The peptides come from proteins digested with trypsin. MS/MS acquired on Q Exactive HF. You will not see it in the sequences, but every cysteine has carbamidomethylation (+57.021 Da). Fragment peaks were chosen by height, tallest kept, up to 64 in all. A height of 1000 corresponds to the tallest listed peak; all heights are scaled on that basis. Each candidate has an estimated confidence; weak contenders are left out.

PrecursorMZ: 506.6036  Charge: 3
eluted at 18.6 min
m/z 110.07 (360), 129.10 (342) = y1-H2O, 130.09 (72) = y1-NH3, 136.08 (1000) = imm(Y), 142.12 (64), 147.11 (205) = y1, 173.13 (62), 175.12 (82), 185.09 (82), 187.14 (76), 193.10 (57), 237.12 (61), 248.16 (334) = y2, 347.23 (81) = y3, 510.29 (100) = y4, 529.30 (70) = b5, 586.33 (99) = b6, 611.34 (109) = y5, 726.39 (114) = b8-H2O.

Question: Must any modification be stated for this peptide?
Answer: No reportable modification.

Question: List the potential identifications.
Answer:
1) LRSTAGTGYTYVTK (99%)

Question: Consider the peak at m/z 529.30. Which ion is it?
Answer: Ion: b5. m/z: 529.30. Corresponds to the first 5 residues (LRSTA), charge 1+.

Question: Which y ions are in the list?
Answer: y1, y2, y3, y4 and y5.

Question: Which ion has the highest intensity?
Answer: m/z 136.08 is imm(Y): the immonium ion of tyrosine.